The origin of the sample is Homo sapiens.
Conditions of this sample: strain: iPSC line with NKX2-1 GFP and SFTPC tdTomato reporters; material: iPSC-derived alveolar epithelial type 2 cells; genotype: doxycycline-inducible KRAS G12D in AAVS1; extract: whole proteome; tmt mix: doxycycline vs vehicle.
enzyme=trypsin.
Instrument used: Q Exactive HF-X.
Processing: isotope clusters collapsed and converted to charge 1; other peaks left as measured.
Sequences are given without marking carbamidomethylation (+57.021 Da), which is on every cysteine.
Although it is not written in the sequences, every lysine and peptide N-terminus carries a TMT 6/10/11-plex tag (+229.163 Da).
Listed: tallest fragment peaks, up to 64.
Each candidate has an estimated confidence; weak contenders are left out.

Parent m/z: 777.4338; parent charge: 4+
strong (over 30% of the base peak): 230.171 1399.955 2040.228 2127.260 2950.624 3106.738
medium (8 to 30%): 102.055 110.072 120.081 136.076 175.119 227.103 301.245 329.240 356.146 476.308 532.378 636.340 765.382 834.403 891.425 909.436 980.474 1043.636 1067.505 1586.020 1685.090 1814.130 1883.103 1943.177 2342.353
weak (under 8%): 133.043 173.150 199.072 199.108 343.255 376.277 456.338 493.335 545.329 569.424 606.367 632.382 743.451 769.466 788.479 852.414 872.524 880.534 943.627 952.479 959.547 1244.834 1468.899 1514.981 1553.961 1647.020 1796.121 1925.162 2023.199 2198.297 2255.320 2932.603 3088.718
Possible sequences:
#1 VFCESGASPEEVADKVLNAIKR 99%
Precursor error: -1.3 ppm | Matched intensity: 77% | Cleavages seen: 17 of 21 | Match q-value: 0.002 | Protein match: Threonine synthase-like 1 (THNSL1, Q8IYQ7) | Location: 201-222 | Organism: Homo sapiens
Matched peaks: 102.055 -> Imm-E; 120.081 -> Imm-F; 133.043 -> Imm-C(cam); 175.119 -> y(1); 199.108 -> internal-PE-CO; 227.103 -> internal-PE; 230.171 -> whole tag; 301.245 -> a(1); 329.240 -> b(1); 356.146 -> internal-PEE; 476.308 -> b(2); 532.378 -> y(2); 636.340 -> b(3); 765.382 -> b(4); 834.403 -> b(5)-H2O; 852.414 -> b(5); 891.425 -> b(6)-H2O; 909.436 -> b(6); 943.627 -> y(6); 952.479 -> a(7); 980.474 -> b(7); 1067.505 -> b(8); 1399.955 -> y(8); 1514.981 -> y(9); 1586.020 -> y(10); 1685.090 -> y(11); 1796.121 -> y(12)-H2O; 1814.130 -> y(12); 1925.162 -> y(13)-H2O; 1943.177 -> y(13); 2023.199 -> y(14)-NH3; 2040.228 -> y(14); 2127.260 -> y(15); 2198.297 -> y(16); 2255.320 -> y(17); 2342.353 -> y(18); 2932.603 -> b(21); 3106.738 -> prec